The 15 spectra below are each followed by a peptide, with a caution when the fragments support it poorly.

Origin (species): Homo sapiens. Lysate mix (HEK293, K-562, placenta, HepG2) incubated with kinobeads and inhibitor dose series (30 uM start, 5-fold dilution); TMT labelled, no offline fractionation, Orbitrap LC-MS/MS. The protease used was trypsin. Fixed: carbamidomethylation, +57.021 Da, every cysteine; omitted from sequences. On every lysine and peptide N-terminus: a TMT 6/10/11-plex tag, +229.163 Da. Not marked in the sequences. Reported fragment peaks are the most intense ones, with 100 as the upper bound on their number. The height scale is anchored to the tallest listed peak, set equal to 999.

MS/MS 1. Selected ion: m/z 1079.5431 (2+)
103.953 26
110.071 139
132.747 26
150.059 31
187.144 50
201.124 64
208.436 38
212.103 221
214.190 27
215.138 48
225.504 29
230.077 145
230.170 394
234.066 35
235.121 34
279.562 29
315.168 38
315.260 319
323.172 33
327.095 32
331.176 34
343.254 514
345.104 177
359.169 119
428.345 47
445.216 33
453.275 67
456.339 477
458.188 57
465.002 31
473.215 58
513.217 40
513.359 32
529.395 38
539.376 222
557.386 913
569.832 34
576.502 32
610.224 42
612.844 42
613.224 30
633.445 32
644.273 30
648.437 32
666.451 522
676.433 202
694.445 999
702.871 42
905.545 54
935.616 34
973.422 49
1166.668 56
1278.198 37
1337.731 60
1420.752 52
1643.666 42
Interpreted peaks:
| m/z | ion |
|---|---|
| 150.059 | y1 |
| 343.254 | b1 |
| 456.339 | b2 |
| 557.386 | b3 |
| 694.445 | b4 |
| 905.545 | b6 |
| 1166.668 | b8 |
| 1337.731 | b10 |
| 539.376 | b3-H2O |
| 676.433 | b4-H2O |
| 1420.752 | b11-H2O |
| 315.260 | a1 |
| 428.345 | a2 |
| 529.395 | a3 |
| 666.451 | a4 |
| 187.144 | IT-CO internal |
| 212.103 | PN internal |
| 215.138 | IT internal |
| 230.077 | DN internal |
| 235.121 | HP internal |
| 345.104 | DND internal |
| 458.188 | LDND internal |
| 473.215 | PNFN internal |
| 110.071 | imm. H |
| 230.170 | intact tag |
Rank 1: IITHPNFNGNTLDNDIM
Match confidence: 0.99
PTMs: only the fixed ones; Monoisotopic mass: 2157.0727 Da; Backbone bonds with an ion: 8 of 16; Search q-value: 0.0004; Protein match: Trypsin (P00761); Observed mass: 2157.072 Da

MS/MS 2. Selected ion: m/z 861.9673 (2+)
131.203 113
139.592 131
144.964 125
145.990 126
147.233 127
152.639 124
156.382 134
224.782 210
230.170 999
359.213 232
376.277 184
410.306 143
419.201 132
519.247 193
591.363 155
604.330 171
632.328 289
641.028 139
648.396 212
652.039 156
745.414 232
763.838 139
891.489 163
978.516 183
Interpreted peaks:
| m/z | ion |
|---|---|
| 376.277 | y1 |
| 591.363 | y3 |
| 648.396 | y4 |
| 891.489 | y6 |
| 978.516 | y7 |
| 359.213 | b1 |
| 519.247 | b2 |
| 632.328 | b3 |
| 745.414 | b4 |
| 604.330 | a3 |
| 230.170 | intact tag |
Rank 1: ECLISGWGNTK
Match confidence: 0.99
PTMs: only the fixed ones; Monoisotopic mass: 1721.9176 Da; Backbone bonds with an ion: 8 of 10; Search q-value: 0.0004; Protein match: Trypsin (P00761); Observed mass: 1721.920 Da

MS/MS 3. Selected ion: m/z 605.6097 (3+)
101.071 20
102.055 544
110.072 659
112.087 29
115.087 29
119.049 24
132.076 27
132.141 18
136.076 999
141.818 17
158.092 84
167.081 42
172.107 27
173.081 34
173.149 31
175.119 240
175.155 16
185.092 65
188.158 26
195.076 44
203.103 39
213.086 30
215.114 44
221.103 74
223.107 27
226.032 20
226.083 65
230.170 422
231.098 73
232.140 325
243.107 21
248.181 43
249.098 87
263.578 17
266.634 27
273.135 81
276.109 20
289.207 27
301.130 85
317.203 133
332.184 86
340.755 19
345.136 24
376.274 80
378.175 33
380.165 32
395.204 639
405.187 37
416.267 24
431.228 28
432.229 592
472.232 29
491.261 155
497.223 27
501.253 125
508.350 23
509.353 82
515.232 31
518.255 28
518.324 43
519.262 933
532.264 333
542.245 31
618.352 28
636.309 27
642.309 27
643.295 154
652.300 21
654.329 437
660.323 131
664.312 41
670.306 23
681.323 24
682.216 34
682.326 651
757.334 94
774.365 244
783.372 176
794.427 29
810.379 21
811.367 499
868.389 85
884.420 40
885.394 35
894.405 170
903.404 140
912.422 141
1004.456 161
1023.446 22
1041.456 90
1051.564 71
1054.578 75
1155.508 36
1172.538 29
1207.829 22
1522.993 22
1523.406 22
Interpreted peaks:
| m/z | ion |
|---|---|
| 175.119 | y1 |
| 232.140 | y2 |
| 395.204 | y3 |
| 532.264 | y4 |
| 266.634 | y4++ |
| 660.323 | y5 |
| 774.365 | y6 |
| 903.404 | y7 |
| 1004.456 | y8 |
| 317.203 | b1 |
| 432.229 | b2 |
| 519.262 | b3 |
| 682.326 | b4 |
| 811.367 | b5 |
| 912.422 | b6 |
| 1041.456 | b7 |
| 1155.508 | b8 |
| 158.092 | y1-NH3 |
| 215.114 | y2-NH3 |
| 378.175 | y3-NH3 |
| 515.232 | y4-NH3 |
| 643.295 | y5-NH3 |
| 757.334 | y6-NH3 |
| 885.394 | y7-H2O |
| 501.253 | b3-H2O |
| 664.312 | b4-H2O |
| 894.405 | b6-H2O |
| 1023.446 | b7-H2O |
| 289.207 | a1 |
| 491.261 | a3 |
| 654.329 | a4 |
| 783.372 | a5 |
| 884.420 | a6 |
| 203.103 | ET-CO internal |
| 213.086 | ET-H2O internal |
| 231.098 | ET internal |
| 243.107 | NQ internal |
| 273.135 | HY-CO internal |
| 301.130 | HY internal |
| 380.165 | NQH internal |
| 101.071 | imm. Q |
| 102.055 | imm. E |
| 110.072 | imm. H |
| 112.087 | imm. R-NH3 |
| 136.076 | imm. Y |
| 230.170 | intact tag |
Rank 1: SDSYETENQHYGR
Match confidence: 0.99
PTMs: only the fixed ones; Monoisotopic mass: 1813.8070 Da; Backbone bonds with an ion: 12 of 12; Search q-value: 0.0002; Protein match: Inositol polyphosphate multikinase (IPMK, Q8NFU5); Observed mass: 1813.807 Da

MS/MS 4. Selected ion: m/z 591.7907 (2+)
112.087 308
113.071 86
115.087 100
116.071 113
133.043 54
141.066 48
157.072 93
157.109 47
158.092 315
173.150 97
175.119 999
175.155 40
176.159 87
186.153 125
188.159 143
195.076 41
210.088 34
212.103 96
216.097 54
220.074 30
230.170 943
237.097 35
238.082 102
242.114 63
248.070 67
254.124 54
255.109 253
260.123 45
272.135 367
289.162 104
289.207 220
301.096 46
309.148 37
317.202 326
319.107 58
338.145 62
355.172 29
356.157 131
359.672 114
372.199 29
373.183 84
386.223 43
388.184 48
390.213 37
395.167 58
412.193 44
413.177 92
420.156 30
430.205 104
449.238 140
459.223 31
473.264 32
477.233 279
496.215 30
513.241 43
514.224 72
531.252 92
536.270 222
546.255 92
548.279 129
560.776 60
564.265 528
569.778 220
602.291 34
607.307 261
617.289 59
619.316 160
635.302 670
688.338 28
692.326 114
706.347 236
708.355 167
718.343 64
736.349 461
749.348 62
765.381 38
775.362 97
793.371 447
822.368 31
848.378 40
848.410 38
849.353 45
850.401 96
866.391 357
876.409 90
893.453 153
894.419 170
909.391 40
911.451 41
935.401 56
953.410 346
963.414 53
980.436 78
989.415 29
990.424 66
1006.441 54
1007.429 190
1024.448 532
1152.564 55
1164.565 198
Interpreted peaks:
| m/z | ion |
|---|---|
| 175.119 | y1 |
| 289.162 | y2 |
| 390.213 | y3 |
| 548.279 | y5 |
| 619.316 | y6 |
| 706.347 | y7 |
| 317.202 | b1 |
| 477.233 | b2 |
| 564.265 | b3 |
| 635.302 | b4 |
| 736.349 | b5 |
| 793.371 | b6 |
| 894.419 | b7 |
| 157.109 | y1-H2O |
| 158.092 | y1-NH3 |
| 272.135 | y2-NH3 |
| 372.199 | y3-H2O |
| 373.183 | y3-NH3 |
| 430.205 | y4-NH3 |
| 531.252 | y5-NH3 |
| 602.291 | y6-NH3 |
| 688.338 | y7-H2O |
| 849.353 | y8-NH3 |
| 459.223 | b2-H2O |
| 546.255 | b3-H2O |
| 617.289 | b4-H2O |
| 718.343 | b5-H2O |
| 775.362 | b6-H2O |
| 876.409 | b7-H2O |
| 289.207 | a1 |
| 449.238 | a2 |
| 536.270 | a3 |
| 607.307 | a4 |
| 708.355 | a5 |
| 765.381 | a6 |
| 216.097 | TN internal |
| 220.074 | CS-CO internal |
| 242.114 | SAT-H2O internal |
| 248.070 | CS internal |
| 260.123 | SAT internal |
| 301.096 | CSA-H2O internal |
| 319.107 | CSA internal |
| 420.156 | CSAT internal |
| 112.087 | imm. R-NH3 |
| 133.043 | imm. C(cam) |
| 230.170 | intact tag |
Rank 1: SCSATGTNR
Match confidence: 0.99
PTMs: only the fixed ones; Monoisotopic mass: 1181.5662 Da; Backbone bonds with an ion: 8 of 8; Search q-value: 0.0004; Protein match: Protease 1 (P15636); Observed mass: 1181.567 Da

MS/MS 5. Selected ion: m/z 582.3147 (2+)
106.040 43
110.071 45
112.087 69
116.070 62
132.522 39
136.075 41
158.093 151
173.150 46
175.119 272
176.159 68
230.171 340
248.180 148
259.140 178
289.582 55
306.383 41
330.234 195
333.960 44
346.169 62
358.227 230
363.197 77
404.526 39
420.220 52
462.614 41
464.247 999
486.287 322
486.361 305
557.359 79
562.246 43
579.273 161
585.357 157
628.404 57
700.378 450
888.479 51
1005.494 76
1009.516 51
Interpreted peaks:
| m/z | ion |
|---|---|
| 175.119 | y1 |
| 363.197 | y3 |
| 464.247 | y4 |
| 579.273 | y5 |
| 358.227 | b1 |
| 486.287 | b2 |
| 585.357 | b3 |
| 700.378 | b4 |
| 158.093 | y1-NH3 |
| 259.140 | y2-NH3 |
| 346.169 | y3-NH3 |
| 562.246 | y5-NH3 |
| 330.234 | a1 |
| 557.359 | a3 |
| 112.087 | imm. R-NH3 |
| 230.171 | intact tag |
Rank 1: QQVDTSTR
Match confidence: 0.99
PTMs: only the fixed ones; Monoisotopic mass: 1162.6145 Da; Backbone bonds with an ion: 6 of 7; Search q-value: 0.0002; Protein match: Keratin, type II cytoskeletal 1 (KRT1, P04264); Observed mass: 1162.615 Da

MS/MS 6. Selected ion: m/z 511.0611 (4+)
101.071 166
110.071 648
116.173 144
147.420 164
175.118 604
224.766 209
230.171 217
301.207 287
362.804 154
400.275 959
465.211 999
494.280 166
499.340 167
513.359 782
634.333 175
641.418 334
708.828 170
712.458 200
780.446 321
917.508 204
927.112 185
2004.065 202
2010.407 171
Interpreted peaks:
| m/z | ion |
|---|---|
| 175.118 | y1 |
| 780.446 | y7 |
| 917.508 | y8 |
| 301.207 | b1 |
| 400.275 | b2 |
| 513.359 | b3 |
| 641.418 | b4 |
| 712.458 | b5 |
| 101.071 | imm. Q |
| 110.071 | imm. H |
| 230.171 | intact tag |
Rank 1: AVLQALSVLHAQGVIHR
Match confidence: 0.99
PTMs: only the fixed ones; Monoisotopic mass: 2040.2159 Da; Backbone bonds with an ion: 8 of 16; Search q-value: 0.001; Protein match: Serine/threonine-protein kinase PAK 4 (PAK4, O96013); Observed mass: 2040.215 Da

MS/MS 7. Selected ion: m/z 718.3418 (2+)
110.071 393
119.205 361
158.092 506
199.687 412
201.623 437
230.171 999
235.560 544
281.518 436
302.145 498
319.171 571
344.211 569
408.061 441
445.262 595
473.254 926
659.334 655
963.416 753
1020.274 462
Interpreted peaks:
| m/z | ion |
|---|---|
| 319.171 | y3 |
| 963.416 | y8 |
| 344.211 | b1 |
| 473.254 | b2 |
| 659.334 | b3 |
| 158.092 | y1-NH3 |
| 302.145 | y3-NH3 |
| 445.262 | a2 |
| 230.171 | intact tag |
Rank 1: NEWQNSESGR
Match confidence: 0.75
Observed mass: 1434.669 Da

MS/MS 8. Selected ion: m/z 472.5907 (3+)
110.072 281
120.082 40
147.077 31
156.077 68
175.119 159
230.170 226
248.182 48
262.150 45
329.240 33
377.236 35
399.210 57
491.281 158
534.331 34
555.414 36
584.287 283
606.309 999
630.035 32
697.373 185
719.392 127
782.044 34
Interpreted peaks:
| m/z | ion |
|---|---|
| 175.119 | y1 |
| 262.150 | y2 |
| 399.210 | y3 |
| 584.287 | y5 |
| 697.373 | y6 |
| 377.236 | b1 |
| 491.281 | b2 |
| 606.309 | b3 |
| 719.392 | b4 |
| 110.072 | imm. H |
| 120.082 | imm. F |
| 230.170 | intact tag |
Rank 1: FNDILGQHSR
Match confidence: 0.99
PTMs: only the fixed ones; Monoisotopic mass: 1414.7520 Da; Backbone bonds with an ion: 8 of 9; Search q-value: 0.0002; Protein match: Casein kinase II subunit alpha' (CSNK2A2, P19784); Observed mass: 1414.750 Da

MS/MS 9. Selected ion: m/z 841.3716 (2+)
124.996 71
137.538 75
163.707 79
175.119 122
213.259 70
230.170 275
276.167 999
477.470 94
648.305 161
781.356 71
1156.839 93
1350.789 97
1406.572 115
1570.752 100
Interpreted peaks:
| m/z | ion |
|---|---|
| 175.119 | y1 |
| 276.167 | y2 |
| 1406.572 | b11 |
| 230.170 | intact tag |
Rank 1: ENADGSEEETDTR
Match confidence: 0.60
Observed mass: 1680.729 Da

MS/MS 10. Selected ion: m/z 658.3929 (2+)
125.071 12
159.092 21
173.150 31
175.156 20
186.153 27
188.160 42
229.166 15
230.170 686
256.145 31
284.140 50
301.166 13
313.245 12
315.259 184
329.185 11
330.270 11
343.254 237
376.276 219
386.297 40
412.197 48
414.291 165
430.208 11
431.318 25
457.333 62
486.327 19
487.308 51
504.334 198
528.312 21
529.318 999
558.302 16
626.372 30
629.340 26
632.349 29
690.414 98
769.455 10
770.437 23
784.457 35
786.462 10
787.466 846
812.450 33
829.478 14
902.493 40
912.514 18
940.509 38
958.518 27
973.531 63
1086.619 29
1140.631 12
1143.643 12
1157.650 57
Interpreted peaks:
| m/z | ion |
|---|---|
| 376.276 | y1 |
| 504.334 | y2 |
| 690.414 | y3 |
| 787.466 | y4 |
| 902.493 | y5 |
| 973.531 | y6 |
| 343.254 | b1 |
| 414.291 | b2 |
| 529.318 | b3 |
| 626.372 | b4 |
| 812.450 | b5 |
| 940.509 | b6 |
| 486.327 | y2-H2O |
| 487.308 | y2-NH3 |
| 769.455 | y4-H2O |
| 770.437 | y4-NH3 |
| 315.259 | a1 |
| 386.297 | a2 |
| 784.457 | a5 |
| 912.514 | a6 |
| 256.145 | PW-CO internal |
| 284.140 | PW internal |
| 412.197 | PWQ internal |
| 159.092 | imm. W |
| 230.170 | intact tag |
Rank 1: LADPWQK
Match confidence: 0.99
PTMs: only the fixed ones; Monoisotopic mass: 1314.7702 Da; Backbone bonds with an ion: 6 of 6; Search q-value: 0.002; Protein match: Ribosomal protein S6 kinase alpha-3 (RPS6KA3, P51812); Observed mass: 1314.771 Da

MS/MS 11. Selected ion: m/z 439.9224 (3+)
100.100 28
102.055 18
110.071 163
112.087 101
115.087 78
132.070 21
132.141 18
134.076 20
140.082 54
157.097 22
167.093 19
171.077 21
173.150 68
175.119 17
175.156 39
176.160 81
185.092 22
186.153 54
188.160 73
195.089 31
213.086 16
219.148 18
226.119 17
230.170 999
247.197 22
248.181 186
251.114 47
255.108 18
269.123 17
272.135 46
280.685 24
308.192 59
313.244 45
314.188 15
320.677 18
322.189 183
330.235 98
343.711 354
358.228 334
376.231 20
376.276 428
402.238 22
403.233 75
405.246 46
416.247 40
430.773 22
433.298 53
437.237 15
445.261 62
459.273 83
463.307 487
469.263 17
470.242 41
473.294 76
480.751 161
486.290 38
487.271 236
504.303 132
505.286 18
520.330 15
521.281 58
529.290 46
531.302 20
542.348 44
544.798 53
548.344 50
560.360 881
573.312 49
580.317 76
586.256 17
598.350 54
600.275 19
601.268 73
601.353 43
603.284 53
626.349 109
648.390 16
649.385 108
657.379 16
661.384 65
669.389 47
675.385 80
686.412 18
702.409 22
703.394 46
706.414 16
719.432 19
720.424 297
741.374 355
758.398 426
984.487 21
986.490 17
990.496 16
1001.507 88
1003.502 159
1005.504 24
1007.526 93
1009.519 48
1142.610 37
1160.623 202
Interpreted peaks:
| m/z | ion |
|---|---|
| 376.276 | y1 |
| 463.307 | y2 |
| 560.360 | y3 |
| 280.685 | y3++ |
| 675.385 | y4 |
| 416.247 | y5++ |
| 358.228 | b1 |
| 487.271 | b2 |
| 322.189 | b3++ |
| 758.398 | b4 |
| 542.348 | y3-H2O |
| 657.379 | y4-H2O |
| 469.263 | b2-H2O |
| 470.242 | b2-NH3 |
| 626.349 | b3-NH3 |
| 741.374 | b4-NH3 |
| 330.235 | a1 |
| 459.273 | a2 |
| 157.097 | PS-CO internal |
| 185.092 | PS internal |
| 213.086 | DP internal |
| 272.135 | RD internal |
| 102.055 | imm. E |
| 112.087 | imm. R-NH3 |
| 230.170 | intact tag |
Rank 1: QERDPSK
Match confidence: 0.99
PTMs: only the fixed ones; Monoisotopic mass: 1316.7454 Da; Backbone bonds with an ion: 6 of 6; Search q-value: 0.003; Protein match: Glyceraldehyde-3-phosphate dehydrogenase (GAPDH, P04406); Observed mass: 1316.745 Da

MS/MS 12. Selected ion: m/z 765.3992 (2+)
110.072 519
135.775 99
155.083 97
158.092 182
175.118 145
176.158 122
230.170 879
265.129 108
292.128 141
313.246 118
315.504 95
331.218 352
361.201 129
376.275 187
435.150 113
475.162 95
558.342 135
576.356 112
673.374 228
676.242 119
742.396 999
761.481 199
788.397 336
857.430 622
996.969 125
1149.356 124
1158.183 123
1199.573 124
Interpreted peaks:
| m/z | ion |
|---|---|
| 175.118 | y1 |
| 361.201 | y2 |
| 742.396 | y6 |
| 857.430 | y7 |
| 1199.573 | y10 |
| 331.218 | b1 |
| 558.342 | b3 |
| 673.374 | b4 |
| 788.397 | b5 |
| 158.092 | y1-NH3 |
| 155.083 | GP internal |
| 230.170 | intact tag |
Rank 1: TLNN(+0.98)DLGPNWR
Match confidence: 0.99
PTMs: deamidation on N4; Monoisotopic mass: 1528.7837 Da; Backbone bonds with an ion: 6 of 10; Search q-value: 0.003; Protein match: Atypical kinase COQ8A, mitochondrial (COQ8A, Q8NI60); Observed mass: 1528.784 Da

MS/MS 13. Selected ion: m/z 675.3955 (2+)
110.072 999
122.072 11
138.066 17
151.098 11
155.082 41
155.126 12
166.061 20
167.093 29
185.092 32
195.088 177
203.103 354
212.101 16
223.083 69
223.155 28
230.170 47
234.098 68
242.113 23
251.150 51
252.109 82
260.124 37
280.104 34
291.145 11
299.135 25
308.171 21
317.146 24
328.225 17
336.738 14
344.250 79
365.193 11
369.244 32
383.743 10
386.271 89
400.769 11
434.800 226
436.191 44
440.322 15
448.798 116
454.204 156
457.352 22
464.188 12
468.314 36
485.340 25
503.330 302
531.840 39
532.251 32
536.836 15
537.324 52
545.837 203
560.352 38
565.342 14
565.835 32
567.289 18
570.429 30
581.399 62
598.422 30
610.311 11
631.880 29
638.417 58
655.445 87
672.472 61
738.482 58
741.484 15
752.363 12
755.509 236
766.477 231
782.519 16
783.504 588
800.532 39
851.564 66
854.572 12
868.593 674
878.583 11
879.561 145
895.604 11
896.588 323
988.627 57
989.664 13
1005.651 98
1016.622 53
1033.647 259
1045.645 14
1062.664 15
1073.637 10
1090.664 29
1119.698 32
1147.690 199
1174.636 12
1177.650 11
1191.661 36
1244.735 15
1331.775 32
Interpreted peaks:
| m/z | ion |
|---|---|
| 203.103 | y2 |
| 260.124 | y3 |
| 317.146 | y4 |
| 454.204 | y5 |
| 567.289 | y6 |
| 752.363 | y8 |
| 386.271 | b1 |
| 485.340 | b2 |
| 598.422 | b3 |
| 655.445 | b4 |
| 783.504 | b5 |
| 896.588 | b6 |
| 448.798 | b6++ |
| 1033.647 | b7 |
| 1090.664 | b8 |
| 545.837 | b8++ |
| 1147.690 | b9 |
| 1244.735 | b10 |
| 185.092 | y2-H2O |
| 242.113 | y3-H2O |
| 299.135 | y4-H2O |
| 436.191 | y5-H2O |
| 468.314 | b2-NH3 |
| 581.399 | b3-NH3 |
| 638.417 | b4-NH3 |
| 766.477 | b5-NH3 |
| 383.743 | b5-NH3++ |
| 878.583 | b6-H2O |
| 879.561 | b6-NH3 |
| 1016.622 | b7-NH3 |
| 1073.637 | b8-NH3 |
| 536.836 | b8-H2O++ |
| 537.324 | b8-NH3++ |
| 565.342 | b9-H2O++ |
| 565.835 | b9-NH3++ |
| 570.429 | a3 |
| 755.509 | a5 |
| 868.593 | a6 |
| 1005.651 | a7 |
| 1119.698 | a9 |
| 155.082 | GP internal |
| 167.093 | HG-CO internal |
| 195.088 | HG internal |
| 212.101 | GGP internal |
| 223.155 | LH-CO internal |
| 251.150 | LH internal |
| 252.109 | HGG internal |
| 308.171 | LHG internal |
| 365.193 | LHGG internal |
| 110.072 | imm. H |
| 230.170 | intact tag |
Rank 1: RVLGQLHGGPS
Match confidence: 0.99
PTMs: only the fixed ones; Monoisotopic mass: 1348.7778 Da; Backbone bonds with an ion: 10 of 10; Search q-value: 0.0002; Observed mass: 1348.776 Da

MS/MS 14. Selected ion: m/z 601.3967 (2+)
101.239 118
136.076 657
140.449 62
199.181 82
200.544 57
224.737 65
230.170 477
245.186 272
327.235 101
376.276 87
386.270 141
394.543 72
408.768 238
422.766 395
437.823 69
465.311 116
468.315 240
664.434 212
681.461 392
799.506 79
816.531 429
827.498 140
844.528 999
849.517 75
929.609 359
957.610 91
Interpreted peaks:
| m/z | ion |
|---|---|
| 245.186 | y2 |
| 816.531 | y7 |
| 386.270 | b1 |
| 681.461 | b4 |
| 844.528 | b5 |
| 422.766 | b5++ |
| 957.610 | b6 |
| 468.315 | b2-NH3 |
| 664.434 | b4-NH3 |
| 827.498 | b5-NH3 |
| 929.609 | a6 |
| 136.076 | imm. Y |
| 230.170 | intact tag |
Rank 1: RVPVYILL
Match confidence: 0.90
PTMs: only the fixed ones; Monoisotopic mass: 1200.7797 Da; Backbone bonds with an ion: 4 of 7; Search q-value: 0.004; Observed mass: 1200.779 Da

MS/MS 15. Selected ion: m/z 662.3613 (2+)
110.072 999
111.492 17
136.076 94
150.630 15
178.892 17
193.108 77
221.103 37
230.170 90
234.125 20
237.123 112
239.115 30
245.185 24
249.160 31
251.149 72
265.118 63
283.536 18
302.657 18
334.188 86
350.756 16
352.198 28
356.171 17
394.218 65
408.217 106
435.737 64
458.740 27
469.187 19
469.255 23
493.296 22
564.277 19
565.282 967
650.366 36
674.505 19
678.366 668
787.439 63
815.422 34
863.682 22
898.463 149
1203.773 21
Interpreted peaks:
| m/z | ion |
|---|---|
| 245.185 | y2 |
| 565.282 | b3 |
| 678.366 | b4 |
| 815.422 | b5 |
| 408.217 | b5++ |
| 458.740 | b6++ |
| 898.463 | b6-H2O |
| 650.366 | a4 |
| 221.103 | HT-H2O internal |
| 237.123 | TY-CO internal |
| 239.115 | HT internal |
| 251.149 | LH internal |
| 265.118 | TY internal |
| 334.188 | LHT-H2O internal |
| 352.198 | LHT internal |
| 110.072 | imm. H |
| 136.076 | imm. Y |
| 230.170 | intact tag |
Rank 1: YGDLHTYLL
Match confidence: 0.95
PTMs: only the fixed ones; Monoisotopic mass: 1322.7073 Da; Backbone bonds with an ion: 5 of 8; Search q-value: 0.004; Protein match: Tyrosine-protein kinase Mer (MERTK, Q12866); Observed mass: 1322.708 Da